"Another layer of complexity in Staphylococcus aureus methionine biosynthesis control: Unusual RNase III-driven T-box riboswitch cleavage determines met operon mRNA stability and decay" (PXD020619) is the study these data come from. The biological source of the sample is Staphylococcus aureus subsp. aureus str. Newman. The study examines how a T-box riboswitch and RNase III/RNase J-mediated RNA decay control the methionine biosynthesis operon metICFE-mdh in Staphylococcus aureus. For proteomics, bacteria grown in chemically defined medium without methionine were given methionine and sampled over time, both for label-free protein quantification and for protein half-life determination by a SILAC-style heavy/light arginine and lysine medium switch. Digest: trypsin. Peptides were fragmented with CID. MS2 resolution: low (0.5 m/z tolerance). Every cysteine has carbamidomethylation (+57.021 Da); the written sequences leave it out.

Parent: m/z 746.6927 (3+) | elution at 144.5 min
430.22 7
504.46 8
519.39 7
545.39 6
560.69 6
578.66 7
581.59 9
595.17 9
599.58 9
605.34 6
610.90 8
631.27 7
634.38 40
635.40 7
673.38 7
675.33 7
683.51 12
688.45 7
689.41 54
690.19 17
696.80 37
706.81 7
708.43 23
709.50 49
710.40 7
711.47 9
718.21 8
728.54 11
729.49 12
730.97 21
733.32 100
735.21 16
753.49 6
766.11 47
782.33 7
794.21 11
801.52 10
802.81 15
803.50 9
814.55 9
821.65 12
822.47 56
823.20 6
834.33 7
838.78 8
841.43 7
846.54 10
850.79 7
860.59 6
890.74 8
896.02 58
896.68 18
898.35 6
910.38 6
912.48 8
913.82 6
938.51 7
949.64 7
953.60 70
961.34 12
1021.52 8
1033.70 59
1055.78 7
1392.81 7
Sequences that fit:
- GDCDFLLNTLKDIVDENEK | 0.99
Mods: only the fixed ones; Formula: C95H152N24O36S; Monoisotopic mass: 2237.0522 Da; Matched intensity: 67%; Bonds covered: 12 of 18; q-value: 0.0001; Source protein: Phage protein (NWMN_0264, A0A0H3KDR8); Protein positions: 279-297; Organism: Staphylococcus aureus; Order not shown by the fragments: G1-D2, N8-L10, E16-K19
Assignments:
430.22 7 b4-H2O+
504.46 8 unassigned
519.39 7 y4+
545.39 6 y9++
560.69 6 unassigned
578.66 7 unassigned
581.59 9 unassigned
595.17 9 b5+
599.58 9 unassigned
605.34 6 unassigned
610.90 8 unassigned
631.27 7 unassigned
634.38 40 y5+
635.40 7 y5+ isotope
673.38 7 unassigned
675.33 7 unassigned
683.51 12 unassigned
688.45 7 unassigned
689.41 54 y17+++
690.19 17 unassigned
696.80 37 b12++
706.81 7 unassigned
708.43 23 b6+
709.50 49 y12++
710.40 7 unassigned
711.47 9 unassigned
718.21 8 unassigned
728.54 11 unassigned
729.49 12 unassigned
730.97 21 unassigned
733.32 100 y6+
735.21 16 unassigned
753.49 6 b13++
766.11 47 y13++
782.33 7 unassigned
794.21 11 b14-H2O++
801.52 10 unassigned
802.81 15 b14++
803.50 9 unassigned
814.55 9 unassigned
821.65 12 b7+
822.47 56 y14++
823.20 6 unassigned
834.33 7 unassigned
838.78 8 unassigned
841.43 7 unassigned
846.54 10 y7+
850.79 7 unassigned
860.59 6 b15++
890.74 8 unassigned
896.02 58 y15++
896.68 18 unassigned
898.35 6 unassigned
910.38 6 unassigned
912.48 8 unassigned
913.82 6 unassigned
938.51 7 unassigned
949.64 7 unassigned
953.60 70 y16++
961.34 12 y8+
1021.52 8 unassigned
1033.70 59 y17++
1055.78 7 unassigned
1392.81 7 b12+